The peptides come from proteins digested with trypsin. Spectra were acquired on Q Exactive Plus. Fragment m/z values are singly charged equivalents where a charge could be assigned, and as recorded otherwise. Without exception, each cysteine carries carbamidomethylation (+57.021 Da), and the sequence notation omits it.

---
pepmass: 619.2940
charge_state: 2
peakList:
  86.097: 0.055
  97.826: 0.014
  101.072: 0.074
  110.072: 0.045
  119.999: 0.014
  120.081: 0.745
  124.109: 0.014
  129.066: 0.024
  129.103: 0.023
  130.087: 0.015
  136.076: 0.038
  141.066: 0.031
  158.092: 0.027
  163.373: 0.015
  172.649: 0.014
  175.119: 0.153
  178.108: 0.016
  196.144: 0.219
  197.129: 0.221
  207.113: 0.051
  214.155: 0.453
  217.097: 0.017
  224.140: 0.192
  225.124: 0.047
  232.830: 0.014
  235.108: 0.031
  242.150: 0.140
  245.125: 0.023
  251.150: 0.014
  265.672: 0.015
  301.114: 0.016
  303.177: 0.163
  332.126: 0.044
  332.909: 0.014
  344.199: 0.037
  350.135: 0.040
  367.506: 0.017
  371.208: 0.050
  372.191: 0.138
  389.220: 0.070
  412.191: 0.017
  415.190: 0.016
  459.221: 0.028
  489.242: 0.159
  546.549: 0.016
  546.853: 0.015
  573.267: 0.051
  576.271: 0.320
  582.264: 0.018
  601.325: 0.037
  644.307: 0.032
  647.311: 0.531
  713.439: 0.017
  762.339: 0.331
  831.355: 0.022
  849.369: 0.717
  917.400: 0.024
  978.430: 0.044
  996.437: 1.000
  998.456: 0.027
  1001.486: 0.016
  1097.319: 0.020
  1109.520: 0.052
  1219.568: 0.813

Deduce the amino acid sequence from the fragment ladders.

The neutral mass of the precursor (m/z 619.2940, 2+) is 1236.573 Da.

y series, C-terminal residue first, counted from water plus a proton (19.018):
y1 175.119: +156.101 = R
y2 303.177: +128.058 = Q
y 489.242: +186.065 = perhaps W, or A + D, or E + G (order unknown)
y 576.271: +87.029 = S
y 647.311: +71.040 = A
y 762.339: +115.028 = D
y 849.369: +87.030 = S
y 996.437: +147.068 = F
y 1109.520: +113.083 = L/I
What remains between the final y ion and the whole peptide (MH+)? 128.06 = Q

Beginning at a proton (1.007), read the b ions from the N-terminus:
b2 242.150: +241.143 = perhaps L/I + Q (order unknown)
b3 389.220: +147.070 = F

That gives QLFSDAS[186.065 Da]QR; these steps do not settle the rest. Any L could be I.

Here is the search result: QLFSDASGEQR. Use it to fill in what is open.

GE accounts for the 186.065 gap (calc. 186.064).
The whole peptide comes to 1236.573 Da, against 1236.573 measured.

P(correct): 0.99
Fragment annotation: y1 at 175.119, y2 at 303.177, y4 at 489.242, y5 at 576.271, y6 at 647.311, y7 at 762.339, y8 at 849.369, y9 at 996.437, y10 at 1109.520, b2 at 242.150, b3 at 389.220, y1-NH3 at 158.092, y3-NH3 at 415.190, y8-H2O at 831.355, y9-H2O at 978.430, b2-H2O at 224.140, b2-NH3 at 225.124, b3-H2O at 371.208, b3-NH3 at 372.191, b4-NH3 at 459.221, b5-H2O at 573.267, b6-H2O at 644.307, b9-H2O at 917.400, a1 at 101.072, a2 at 214.155, int FS-CO at 207.113, int FS-H2O at 217.097, int FS at 235.108, int FSD-H2O at 332.126, int FSD at 350.135, imm. L/I at 86.097, imm. F at 120.081